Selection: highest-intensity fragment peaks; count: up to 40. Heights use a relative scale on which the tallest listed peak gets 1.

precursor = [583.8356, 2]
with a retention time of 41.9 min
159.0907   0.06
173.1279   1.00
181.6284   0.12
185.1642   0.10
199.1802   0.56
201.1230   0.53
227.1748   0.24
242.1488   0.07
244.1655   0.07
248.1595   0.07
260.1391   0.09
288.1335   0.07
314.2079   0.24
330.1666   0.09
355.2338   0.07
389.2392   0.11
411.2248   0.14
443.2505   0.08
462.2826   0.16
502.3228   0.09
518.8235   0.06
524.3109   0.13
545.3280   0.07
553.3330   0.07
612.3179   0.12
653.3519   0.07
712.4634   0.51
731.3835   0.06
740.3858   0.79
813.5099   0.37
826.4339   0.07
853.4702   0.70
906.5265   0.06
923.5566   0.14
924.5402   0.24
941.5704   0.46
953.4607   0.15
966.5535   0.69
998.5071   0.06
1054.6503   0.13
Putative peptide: SIIISEIYTK
Estimated confidence: very strong
Alternatives: none found
Elemental formula: C54H91N11O17
Matched intensity: 60%
Bonds covered: 7 of 9
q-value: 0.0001
Protein match: ATP-dependent bile acid permease (YBT1, P32386)
Residues: 427-436
Taxon: Saccharomyces cerevisiae
Precursor neutral mass: 1165.657 Da
Peaks accounted for:
  173.13 a2
  199.18 internal II-CO
  201.12 b2
  227.17 internal II
  248.16 y2
  314.21 b3
  330.17 internal ISE
  411.22 y3
  443.25 internal IISE
  524.31 y4
  653.35 y5
  740.39 y6
  853.47 y7
  966.55 y8

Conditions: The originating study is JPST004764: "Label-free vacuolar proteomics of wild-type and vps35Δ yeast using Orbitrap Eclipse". The biological material was derived from Saccharomyces cerevisiae. enzyme=trypsin. Fragment spectra were generated by HCD and measured on Orbitrap Eclipse.